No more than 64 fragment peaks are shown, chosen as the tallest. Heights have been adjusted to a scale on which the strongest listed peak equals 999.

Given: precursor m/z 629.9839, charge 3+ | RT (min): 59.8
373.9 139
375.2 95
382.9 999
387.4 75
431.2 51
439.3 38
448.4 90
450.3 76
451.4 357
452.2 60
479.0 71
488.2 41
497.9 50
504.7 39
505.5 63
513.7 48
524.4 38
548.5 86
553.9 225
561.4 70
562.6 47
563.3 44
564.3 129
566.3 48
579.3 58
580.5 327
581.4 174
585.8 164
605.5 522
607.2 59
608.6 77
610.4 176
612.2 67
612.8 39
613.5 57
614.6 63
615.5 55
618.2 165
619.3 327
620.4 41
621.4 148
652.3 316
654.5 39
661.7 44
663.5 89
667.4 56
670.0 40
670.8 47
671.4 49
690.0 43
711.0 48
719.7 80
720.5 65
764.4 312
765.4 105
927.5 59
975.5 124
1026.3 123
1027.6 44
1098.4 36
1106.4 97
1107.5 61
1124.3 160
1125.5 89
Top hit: (+304.21)-TVS(+79.97)FSSMPSEK(+304.21)
Conf.: tentative
Could also be: (+304.21)-TVSFS(+79.97)SMPSEK(+304.21) [speculative]
Fragment annotation (best match):
m/z 382.9: y4^2+
m/z 451.4: y1
m/z 580.5: y2
m/z 764.4: y4
m/z 553.9: b7-18^2+
m/z 1124.3: b7
m/z 975.5: b6-18
m/z 765.4: y4 M+1
m/z 448.4: y5^2+ or b6-98^2+
m/z 1125.5: b7 M+1
m/z 719.7: b10^2+
m/z 505.5: b2
m/z 452.2: y1 M+1
m/z 667.4: y3

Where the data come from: Sample origin: Mus musculus. Recorded for this sample: strain: Collaborative Cross strains (mixed in multiplex); material: kidney; treatment: fasted 6 hours; extract: Fe-NTA phosphopeptide enrichment; multiplexed samples: male and female mice of 58 Collaborative Cross strains plus pooled reference. The enzyme used for digestion was trypsin. Fragmentation type: CID. Expect fragment mass errors of up to 0.5 m/z.